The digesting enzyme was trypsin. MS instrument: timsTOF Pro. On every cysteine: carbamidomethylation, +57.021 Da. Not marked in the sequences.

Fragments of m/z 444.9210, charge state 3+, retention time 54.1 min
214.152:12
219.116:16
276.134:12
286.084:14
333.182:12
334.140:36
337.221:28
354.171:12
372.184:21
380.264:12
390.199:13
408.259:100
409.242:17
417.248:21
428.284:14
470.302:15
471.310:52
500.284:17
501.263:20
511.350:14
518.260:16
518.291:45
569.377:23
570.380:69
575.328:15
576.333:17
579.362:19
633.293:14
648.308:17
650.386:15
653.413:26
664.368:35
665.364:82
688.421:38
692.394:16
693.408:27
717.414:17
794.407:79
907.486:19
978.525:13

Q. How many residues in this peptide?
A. The peptide has 11 residues.

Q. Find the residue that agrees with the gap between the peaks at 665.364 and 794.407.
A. It works out to 129.043, which fits glutamate (E) (residue mass 129.043).

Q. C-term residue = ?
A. K = lysine.

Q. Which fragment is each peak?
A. y_4 at 518.291, y_5 +F at 665.364, y_5++ at 333.182, y_6 +E at 794.407, y_7 +I at 907.486, y_8 +A at 978.525, y_4-H2O at 500.284, y_4-NH3 at 501.263, b_3-H2O at 337.221, b_4-H2O at 408.259, b_4-NH3 at 409.242, b_6-H2O at 650.386, a_2 at 214.152, internal FQ at 276.134, internal IEF at 390.199, internal IEFQ at 518.260

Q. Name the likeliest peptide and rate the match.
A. QLIAIEFQDKK, 0.99

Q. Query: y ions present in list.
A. y4, y5, y6, y7 and y8.

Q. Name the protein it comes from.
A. Uncharacterized protein (BKM63_01260, A0A1J7BZ03), residues 7 to 17 (not unique: other genes encoding it, 1).

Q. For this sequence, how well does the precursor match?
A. From the calculated m/z, 444.9222, an error of -2.8 ppm follows.

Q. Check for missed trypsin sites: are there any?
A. 1 found, after K10.